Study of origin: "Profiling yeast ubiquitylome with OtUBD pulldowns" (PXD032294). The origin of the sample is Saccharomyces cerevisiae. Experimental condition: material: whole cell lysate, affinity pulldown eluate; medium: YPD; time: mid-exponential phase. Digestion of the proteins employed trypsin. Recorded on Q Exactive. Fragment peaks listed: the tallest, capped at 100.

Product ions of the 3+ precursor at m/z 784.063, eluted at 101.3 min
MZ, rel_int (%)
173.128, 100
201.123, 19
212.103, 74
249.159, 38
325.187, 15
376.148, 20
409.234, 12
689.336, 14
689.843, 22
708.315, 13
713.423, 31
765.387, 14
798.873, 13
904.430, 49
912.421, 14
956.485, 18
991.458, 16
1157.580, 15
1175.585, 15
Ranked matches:
1) KSVVAEVPYDSLASPVSENSGSK (prob. 0.90)
Modifications: none
Molecular formula: C101H164N26O38
Calculated monoisotopic mass: 2349.1700 Da
Share of listed intensity explained: 38%
Bond coverage: 6 of 22
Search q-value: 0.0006
Protein match: Transcription factor tau 91 kDa subunit (TFC6, Q06339)
Location: 14-36
Protein's organism: Saccharomyces cerevisiae
Residues whose order the peaks leave open: K1-V7, P8-Y9, D10-S11, L12-A13, P15-V16, S17-K23
Ions assigned: 376.148 is internal PYD | 689.336 is y14(2+) | 689.843 is y14(2+) 13C | 708.315 is y7 | 713.423 is b7 | 904.430 is y9 | 991.458 is y10 | 1157.580 is b11-18 | 1175.585 is b11